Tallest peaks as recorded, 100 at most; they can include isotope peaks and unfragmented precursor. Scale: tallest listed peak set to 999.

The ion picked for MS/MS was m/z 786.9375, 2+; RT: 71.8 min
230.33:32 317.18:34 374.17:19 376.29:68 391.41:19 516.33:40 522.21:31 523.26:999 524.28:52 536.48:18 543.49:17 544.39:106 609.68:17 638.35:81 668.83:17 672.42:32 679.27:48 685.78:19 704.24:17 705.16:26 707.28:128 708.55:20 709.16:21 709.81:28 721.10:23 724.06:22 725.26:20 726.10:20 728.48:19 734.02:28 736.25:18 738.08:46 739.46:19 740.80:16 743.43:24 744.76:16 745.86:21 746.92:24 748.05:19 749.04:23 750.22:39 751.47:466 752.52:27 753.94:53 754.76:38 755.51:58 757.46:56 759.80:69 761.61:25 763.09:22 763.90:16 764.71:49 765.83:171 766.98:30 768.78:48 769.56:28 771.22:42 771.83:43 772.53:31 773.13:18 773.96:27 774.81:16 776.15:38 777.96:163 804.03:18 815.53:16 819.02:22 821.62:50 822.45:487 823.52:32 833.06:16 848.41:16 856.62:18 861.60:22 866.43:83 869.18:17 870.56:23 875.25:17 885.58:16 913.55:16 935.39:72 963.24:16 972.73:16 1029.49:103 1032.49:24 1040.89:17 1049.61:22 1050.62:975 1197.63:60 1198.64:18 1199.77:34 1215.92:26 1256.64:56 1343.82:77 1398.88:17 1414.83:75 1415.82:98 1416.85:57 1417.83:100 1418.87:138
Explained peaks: 523.26 [y2+], 1050.62 [b7+], 822.45 [b5+], 751.47 [y4+], 777.96 [p-H2O++], 707.28 [b4+], 544.39 [b3+], 1029.49 [y6+], 866.43 [y5+], 638.35 [y3+], 935.39 [b6+], 376.29 [y1+], 1197.63 [b8+], 1256.64 [y8+], 524.28 [y2+ isotope], 516.33 [a3+], 1199.77 [y7+], 317.18 [b1+], 823.52 [b5+ isotope], 752.52 [y4+ isotope], 1032.49 [b7-H2O+], 1198.64 [b8+ isotope]
Assignment: [+229.1629]-SGK[+42.0106]YDLDFK[+229.1629] - 0.99
Modified residues: a TMT 6/10/11-plex tag on the N-terminus, acetylation on K3 and a TMT 6/10/11-plex tag on K9
Chemical formula: C67[13C]8H115N13[15N]2O21
Organism: Homo sapiens
Observed mass: 1571.860 Da
Stretches of unproven order: none

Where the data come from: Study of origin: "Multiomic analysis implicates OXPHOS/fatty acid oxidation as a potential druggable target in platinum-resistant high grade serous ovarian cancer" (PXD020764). Sample species: Homo sapiens. Sample details: material: cells; health: high grade serous ovarian cancer; extract: acetyl-lysine peptide enrichment (acetylome); multiplexed conditions: cell line pairs (platinum-sensitive and resistant), carboplatin 8 h, 24 h or vehicle, plus bridge channel. The peptides result from digestion with trypsin. Acquisition details: instrument Orbitrap Fusion, fragmentation CID. Fragment m/z values are accurate only to about 0.5.